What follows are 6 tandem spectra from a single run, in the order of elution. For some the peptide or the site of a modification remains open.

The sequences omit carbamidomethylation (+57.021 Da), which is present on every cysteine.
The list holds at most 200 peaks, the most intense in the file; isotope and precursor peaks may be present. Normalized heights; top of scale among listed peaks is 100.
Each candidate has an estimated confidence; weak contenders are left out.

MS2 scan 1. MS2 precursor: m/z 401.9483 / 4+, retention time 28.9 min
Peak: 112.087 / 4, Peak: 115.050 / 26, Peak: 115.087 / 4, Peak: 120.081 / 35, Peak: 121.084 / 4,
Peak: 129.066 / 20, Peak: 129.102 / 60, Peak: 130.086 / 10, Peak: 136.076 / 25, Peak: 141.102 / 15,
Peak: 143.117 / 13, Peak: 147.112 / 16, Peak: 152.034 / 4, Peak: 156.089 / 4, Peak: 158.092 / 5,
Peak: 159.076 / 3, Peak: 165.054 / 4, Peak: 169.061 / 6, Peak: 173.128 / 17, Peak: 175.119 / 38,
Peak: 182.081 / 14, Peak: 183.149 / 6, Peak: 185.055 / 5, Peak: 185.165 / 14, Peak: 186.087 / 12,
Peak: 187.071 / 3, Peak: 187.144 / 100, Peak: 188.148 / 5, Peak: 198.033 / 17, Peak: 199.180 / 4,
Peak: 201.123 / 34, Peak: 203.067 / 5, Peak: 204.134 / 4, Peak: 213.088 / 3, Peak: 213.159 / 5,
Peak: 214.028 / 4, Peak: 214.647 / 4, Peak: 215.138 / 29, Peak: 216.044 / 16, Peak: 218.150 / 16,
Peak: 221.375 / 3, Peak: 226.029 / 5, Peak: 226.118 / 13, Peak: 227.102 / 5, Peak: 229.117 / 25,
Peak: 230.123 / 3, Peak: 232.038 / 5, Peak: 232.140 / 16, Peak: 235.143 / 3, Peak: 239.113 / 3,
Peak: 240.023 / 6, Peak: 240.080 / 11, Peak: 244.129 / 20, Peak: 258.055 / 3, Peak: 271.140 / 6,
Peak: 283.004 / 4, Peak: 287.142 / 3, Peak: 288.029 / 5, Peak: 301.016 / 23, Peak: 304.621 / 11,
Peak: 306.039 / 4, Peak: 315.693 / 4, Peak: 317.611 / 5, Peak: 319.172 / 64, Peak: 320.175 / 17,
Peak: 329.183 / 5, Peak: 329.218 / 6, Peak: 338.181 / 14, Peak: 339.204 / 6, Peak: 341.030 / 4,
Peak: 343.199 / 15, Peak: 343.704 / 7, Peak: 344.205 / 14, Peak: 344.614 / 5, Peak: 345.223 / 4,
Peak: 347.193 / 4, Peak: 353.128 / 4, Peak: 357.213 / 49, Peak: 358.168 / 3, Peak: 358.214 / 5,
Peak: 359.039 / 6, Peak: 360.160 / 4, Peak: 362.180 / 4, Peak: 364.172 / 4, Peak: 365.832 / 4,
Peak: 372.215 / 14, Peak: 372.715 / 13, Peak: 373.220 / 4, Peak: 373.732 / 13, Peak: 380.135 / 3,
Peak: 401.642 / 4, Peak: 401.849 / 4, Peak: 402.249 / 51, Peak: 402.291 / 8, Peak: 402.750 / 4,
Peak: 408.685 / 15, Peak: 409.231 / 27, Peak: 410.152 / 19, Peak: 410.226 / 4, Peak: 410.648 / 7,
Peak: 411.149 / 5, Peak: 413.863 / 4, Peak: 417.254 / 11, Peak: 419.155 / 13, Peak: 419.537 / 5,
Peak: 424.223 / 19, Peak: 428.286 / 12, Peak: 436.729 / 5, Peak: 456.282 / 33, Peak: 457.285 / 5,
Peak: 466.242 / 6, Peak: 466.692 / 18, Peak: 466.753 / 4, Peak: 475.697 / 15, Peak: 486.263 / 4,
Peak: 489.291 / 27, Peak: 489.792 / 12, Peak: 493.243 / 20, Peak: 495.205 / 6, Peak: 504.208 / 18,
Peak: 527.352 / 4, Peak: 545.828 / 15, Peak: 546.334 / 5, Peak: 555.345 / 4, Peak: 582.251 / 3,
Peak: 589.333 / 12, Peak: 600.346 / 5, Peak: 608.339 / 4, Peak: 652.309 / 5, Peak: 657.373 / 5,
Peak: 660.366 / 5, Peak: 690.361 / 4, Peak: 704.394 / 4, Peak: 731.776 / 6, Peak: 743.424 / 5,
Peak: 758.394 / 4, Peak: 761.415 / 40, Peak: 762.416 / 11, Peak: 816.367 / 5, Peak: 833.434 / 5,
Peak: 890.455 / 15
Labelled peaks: nothing assigned
Top hit: no confident match

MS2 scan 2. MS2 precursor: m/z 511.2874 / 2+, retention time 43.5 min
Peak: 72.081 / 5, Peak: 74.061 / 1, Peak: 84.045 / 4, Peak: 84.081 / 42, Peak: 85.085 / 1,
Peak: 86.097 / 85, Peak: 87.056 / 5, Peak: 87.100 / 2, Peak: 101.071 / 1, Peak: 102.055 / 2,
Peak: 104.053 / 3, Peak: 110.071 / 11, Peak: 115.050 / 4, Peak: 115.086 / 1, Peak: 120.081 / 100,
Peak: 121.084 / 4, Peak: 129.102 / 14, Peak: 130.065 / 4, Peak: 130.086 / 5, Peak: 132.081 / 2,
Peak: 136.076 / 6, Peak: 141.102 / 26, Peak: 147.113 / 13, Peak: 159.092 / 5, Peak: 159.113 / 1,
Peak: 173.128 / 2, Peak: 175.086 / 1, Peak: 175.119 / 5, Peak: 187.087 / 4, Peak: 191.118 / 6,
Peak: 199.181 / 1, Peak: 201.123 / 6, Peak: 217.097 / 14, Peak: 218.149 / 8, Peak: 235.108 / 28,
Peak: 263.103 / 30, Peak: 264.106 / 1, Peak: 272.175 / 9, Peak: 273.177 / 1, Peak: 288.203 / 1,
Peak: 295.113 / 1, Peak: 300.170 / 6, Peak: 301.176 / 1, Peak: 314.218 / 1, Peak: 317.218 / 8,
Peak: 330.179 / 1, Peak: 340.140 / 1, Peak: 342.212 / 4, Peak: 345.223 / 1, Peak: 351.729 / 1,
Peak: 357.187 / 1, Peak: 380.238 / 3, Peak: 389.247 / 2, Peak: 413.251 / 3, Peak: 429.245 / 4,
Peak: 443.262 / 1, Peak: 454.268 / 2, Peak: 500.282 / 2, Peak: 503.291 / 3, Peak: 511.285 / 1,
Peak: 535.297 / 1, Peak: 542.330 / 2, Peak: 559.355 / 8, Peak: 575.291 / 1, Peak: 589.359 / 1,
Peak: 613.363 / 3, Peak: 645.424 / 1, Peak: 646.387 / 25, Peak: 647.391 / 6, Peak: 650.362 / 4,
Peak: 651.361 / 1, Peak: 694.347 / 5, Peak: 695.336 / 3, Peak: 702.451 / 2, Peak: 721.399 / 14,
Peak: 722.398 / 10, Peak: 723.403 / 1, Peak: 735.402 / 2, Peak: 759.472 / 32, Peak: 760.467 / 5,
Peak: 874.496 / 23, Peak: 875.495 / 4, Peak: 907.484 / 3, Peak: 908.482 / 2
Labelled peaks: nothing assigned
Top hit: no peptide assigned

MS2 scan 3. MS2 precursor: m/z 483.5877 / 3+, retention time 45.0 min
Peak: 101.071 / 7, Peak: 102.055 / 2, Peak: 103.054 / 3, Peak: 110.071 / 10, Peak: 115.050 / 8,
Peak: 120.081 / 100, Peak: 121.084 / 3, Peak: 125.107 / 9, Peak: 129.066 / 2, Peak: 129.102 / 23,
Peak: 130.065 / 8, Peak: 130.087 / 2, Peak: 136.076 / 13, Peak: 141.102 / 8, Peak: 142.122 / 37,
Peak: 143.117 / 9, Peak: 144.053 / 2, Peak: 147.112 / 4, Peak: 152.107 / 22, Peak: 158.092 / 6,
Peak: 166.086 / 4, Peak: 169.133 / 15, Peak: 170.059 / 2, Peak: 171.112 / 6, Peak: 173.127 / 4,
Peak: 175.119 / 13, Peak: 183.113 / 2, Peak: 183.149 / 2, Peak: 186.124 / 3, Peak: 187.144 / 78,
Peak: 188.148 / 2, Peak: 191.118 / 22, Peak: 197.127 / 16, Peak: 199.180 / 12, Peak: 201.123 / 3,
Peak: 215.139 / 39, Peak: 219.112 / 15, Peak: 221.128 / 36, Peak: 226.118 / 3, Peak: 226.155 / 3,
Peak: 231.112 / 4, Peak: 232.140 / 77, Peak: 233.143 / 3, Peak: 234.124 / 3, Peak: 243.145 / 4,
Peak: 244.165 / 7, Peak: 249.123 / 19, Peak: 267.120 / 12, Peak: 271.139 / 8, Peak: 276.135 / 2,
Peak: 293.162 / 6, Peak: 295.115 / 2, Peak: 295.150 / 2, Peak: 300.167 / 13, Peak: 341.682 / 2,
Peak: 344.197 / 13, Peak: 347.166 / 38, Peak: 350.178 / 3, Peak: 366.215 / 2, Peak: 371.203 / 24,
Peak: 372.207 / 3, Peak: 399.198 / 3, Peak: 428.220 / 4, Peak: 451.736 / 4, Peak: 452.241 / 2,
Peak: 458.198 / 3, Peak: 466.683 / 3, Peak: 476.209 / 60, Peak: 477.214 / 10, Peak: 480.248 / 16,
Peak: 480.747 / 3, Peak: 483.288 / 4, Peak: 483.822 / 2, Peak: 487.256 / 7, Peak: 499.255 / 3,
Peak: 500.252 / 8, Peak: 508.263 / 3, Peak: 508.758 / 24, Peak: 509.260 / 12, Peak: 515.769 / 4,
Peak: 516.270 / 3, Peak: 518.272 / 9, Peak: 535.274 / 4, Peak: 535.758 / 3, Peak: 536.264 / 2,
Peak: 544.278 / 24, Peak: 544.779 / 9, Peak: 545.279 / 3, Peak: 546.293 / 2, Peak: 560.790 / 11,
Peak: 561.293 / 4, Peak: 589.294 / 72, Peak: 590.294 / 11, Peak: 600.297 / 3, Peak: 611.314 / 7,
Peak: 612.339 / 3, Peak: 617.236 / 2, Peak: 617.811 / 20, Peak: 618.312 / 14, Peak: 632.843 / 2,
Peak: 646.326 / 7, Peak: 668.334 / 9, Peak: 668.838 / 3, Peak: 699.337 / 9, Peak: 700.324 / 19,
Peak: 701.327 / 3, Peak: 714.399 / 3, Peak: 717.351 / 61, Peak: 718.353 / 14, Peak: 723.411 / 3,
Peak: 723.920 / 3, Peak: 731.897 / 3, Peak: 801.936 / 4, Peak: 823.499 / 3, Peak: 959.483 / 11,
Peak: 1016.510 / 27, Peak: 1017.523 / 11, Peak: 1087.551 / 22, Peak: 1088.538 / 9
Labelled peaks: nothing assigned
Top hit: unassigned

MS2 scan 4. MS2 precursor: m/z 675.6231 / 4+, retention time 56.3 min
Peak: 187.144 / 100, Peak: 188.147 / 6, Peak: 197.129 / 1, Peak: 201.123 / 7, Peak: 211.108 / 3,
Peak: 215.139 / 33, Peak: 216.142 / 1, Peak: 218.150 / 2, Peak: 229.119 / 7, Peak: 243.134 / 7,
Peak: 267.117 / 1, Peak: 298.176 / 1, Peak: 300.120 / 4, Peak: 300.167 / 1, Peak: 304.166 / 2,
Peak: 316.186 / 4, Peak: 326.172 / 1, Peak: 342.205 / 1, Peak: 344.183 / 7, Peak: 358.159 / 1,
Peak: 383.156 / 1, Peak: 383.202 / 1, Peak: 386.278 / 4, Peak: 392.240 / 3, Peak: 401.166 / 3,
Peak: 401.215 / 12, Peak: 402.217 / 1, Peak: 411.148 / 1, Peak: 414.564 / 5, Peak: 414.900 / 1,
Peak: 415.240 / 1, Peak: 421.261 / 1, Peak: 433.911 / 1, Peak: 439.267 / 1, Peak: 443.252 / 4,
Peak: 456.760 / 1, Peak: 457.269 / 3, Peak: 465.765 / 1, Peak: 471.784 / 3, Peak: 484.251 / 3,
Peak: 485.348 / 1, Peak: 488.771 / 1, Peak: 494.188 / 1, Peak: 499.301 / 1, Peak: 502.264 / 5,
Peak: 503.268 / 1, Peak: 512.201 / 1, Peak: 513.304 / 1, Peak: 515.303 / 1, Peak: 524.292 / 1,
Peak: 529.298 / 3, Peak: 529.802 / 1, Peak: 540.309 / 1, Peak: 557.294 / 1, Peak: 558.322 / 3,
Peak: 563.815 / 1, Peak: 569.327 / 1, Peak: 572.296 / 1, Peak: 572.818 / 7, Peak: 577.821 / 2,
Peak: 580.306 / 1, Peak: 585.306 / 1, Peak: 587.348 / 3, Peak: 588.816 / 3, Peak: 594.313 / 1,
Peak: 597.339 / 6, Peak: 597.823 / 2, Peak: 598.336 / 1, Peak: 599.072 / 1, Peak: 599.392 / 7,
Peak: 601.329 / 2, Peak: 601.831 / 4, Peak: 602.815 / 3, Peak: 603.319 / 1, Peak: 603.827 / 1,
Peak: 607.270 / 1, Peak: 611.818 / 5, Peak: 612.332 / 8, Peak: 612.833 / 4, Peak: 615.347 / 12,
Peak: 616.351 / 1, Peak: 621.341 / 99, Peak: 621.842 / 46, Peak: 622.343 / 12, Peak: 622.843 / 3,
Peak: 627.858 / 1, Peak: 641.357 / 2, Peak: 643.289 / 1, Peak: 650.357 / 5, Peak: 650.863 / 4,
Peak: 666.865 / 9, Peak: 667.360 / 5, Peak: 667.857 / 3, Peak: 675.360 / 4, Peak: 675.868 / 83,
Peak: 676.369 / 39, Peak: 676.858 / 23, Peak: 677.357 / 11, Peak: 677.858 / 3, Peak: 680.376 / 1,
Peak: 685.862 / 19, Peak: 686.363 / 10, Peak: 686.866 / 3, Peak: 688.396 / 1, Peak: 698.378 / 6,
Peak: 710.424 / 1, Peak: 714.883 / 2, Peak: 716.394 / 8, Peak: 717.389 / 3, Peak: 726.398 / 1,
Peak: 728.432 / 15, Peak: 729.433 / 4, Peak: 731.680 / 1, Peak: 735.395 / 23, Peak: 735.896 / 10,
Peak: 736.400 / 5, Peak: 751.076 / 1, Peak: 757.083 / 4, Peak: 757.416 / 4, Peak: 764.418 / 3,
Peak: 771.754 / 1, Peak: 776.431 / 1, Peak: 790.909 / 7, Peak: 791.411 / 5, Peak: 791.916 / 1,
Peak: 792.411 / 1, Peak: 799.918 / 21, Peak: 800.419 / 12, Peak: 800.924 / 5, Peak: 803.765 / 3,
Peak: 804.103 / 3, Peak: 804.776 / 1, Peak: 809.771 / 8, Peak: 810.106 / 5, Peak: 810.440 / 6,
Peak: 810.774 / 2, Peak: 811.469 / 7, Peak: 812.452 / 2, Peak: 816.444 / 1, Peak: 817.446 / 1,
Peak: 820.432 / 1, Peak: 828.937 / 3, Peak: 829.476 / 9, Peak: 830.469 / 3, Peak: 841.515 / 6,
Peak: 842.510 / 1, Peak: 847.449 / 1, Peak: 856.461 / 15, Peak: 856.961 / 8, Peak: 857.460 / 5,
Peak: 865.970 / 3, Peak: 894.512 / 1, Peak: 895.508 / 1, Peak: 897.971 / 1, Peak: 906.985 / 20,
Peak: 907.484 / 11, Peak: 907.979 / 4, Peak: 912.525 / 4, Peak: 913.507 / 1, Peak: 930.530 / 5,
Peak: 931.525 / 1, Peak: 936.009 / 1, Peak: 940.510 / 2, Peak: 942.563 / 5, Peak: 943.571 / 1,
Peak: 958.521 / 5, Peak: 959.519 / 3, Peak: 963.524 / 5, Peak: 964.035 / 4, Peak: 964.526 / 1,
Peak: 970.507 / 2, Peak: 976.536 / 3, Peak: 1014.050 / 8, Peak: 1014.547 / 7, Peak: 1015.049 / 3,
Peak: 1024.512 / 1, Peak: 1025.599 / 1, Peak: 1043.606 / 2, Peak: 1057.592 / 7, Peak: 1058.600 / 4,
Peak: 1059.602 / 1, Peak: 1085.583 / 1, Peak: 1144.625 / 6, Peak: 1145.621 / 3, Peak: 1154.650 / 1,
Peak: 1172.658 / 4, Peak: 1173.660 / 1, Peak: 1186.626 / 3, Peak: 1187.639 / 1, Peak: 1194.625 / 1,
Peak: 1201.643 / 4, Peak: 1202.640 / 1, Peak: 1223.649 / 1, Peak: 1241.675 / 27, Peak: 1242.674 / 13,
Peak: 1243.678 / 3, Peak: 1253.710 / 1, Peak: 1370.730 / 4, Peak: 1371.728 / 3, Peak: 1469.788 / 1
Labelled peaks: nothing assigned
Top hit: no confident match

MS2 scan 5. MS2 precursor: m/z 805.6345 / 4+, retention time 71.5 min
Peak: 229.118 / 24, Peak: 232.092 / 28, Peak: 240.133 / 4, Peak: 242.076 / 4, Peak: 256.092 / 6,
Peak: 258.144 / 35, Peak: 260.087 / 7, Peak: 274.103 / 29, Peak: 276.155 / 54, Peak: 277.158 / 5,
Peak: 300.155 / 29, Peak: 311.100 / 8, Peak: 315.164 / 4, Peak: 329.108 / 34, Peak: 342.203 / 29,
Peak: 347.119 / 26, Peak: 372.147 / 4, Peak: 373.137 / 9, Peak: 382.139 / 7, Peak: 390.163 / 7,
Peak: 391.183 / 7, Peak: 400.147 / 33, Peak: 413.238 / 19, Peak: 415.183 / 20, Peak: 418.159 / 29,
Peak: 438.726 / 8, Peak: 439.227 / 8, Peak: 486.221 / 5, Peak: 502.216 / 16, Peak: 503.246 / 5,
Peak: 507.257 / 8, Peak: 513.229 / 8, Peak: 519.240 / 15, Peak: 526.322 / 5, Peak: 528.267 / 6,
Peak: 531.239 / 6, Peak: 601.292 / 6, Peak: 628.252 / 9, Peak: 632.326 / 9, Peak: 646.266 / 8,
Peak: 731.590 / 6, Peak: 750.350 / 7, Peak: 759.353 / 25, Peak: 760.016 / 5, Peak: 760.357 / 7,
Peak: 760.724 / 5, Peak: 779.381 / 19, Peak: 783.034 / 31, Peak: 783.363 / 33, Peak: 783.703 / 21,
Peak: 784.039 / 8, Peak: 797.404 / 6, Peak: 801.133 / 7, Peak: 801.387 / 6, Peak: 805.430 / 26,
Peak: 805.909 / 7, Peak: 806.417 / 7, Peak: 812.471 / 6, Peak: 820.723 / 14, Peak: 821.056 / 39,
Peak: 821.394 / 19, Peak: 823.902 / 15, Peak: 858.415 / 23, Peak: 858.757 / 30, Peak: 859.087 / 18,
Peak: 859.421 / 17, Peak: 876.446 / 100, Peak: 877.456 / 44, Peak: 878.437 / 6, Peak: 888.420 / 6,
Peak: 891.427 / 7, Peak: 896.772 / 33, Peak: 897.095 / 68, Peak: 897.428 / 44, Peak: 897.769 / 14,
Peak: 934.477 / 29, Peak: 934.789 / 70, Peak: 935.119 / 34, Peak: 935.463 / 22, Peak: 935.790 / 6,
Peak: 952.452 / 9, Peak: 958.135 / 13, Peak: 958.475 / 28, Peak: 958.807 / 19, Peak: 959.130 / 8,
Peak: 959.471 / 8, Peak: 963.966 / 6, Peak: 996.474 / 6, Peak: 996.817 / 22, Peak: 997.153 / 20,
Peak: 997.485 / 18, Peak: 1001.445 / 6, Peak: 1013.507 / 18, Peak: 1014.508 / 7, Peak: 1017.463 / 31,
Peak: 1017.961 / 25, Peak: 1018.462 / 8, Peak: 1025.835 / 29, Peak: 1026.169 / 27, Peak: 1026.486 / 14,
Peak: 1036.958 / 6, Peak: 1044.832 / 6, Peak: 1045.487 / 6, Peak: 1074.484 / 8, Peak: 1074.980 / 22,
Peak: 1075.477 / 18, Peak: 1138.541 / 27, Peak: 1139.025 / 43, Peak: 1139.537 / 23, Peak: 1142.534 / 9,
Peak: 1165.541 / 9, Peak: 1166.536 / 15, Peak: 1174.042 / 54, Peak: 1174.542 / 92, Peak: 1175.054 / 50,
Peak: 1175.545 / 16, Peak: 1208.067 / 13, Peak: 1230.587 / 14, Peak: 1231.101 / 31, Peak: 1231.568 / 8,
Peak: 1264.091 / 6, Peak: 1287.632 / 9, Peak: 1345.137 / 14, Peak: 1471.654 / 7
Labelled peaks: nothing assigned
Top hit: unidentified

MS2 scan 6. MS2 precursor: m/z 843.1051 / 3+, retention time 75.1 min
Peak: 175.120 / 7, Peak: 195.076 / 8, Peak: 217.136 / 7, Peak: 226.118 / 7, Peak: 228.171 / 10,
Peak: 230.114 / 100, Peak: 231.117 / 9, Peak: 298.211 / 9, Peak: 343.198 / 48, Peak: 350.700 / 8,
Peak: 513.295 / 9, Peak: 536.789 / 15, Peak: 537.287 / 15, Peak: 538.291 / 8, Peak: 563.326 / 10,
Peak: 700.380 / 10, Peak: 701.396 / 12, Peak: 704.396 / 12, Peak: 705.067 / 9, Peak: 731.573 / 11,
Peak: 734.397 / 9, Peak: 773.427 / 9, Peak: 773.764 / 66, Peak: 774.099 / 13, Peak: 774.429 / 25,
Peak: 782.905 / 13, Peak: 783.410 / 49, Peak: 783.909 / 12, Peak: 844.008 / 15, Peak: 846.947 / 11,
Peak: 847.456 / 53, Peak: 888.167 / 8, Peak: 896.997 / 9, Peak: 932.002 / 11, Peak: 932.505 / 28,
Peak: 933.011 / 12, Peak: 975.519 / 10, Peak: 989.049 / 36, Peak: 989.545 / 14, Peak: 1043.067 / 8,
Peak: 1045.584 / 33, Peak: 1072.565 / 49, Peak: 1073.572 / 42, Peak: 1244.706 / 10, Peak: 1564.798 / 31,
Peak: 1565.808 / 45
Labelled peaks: nothing assigned
Top hit: none found

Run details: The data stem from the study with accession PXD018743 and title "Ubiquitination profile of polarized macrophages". Organism of origin: Mus musculus. Recorded for this sample: material: macrophages; treatment: vehicle (PBS); extract: K-ε-GG ubiquitin remnant peptide enrichment. The digestion used trypsin. Acquired on Q Exactive with HCD.